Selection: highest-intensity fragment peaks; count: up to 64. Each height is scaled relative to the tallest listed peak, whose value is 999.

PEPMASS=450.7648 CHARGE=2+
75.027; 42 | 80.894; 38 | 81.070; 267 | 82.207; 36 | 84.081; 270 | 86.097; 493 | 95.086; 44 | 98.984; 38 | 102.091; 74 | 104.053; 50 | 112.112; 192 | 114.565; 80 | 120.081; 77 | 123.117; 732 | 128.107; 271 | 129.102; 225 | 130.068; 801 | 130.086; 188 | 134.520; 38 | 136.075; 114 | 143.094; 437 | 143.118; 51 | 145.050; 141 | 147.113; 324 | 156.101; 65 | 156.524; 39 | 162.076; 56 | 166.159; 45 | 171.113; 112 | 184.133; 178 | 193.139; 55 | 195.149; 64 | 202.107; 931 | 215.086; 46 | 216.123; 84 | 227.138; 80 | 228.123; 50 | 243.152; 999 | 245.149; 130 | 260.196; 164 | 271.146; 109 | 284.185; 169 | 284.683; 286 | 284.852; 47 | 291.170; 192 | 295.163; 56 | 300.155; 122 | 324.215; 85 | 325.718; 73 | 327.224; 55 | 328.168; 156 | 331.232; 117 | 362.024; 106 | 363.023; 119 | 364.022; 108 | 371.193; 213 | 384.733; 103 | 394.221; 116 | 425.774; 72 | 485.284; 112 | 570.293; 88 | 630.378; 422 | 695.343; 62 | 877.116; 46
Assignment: (+26)-LMGLEALK
Confidence in the match: 0.80
What each peak is:
immonium K-NH3: 84.081
immonium L/I: 86.097
immonium M: 104.053
a1: 112.112
y1-H2O: 129.102
y1-NH3: 130.086
y1: 147.113
a2: 243.152
y2: 260.196
b2: 271.146
GLE internal: 300.155
b3: 328.168
y3: 331.232
GLEA internal: 371.193
b5: 570.293
y6: 630.378

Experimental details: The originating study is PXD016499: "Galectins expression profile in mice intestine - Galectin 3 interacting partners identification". Species: Mus musculus. Protease used: trypsin. The spectra were recorded with HCD fragmentation.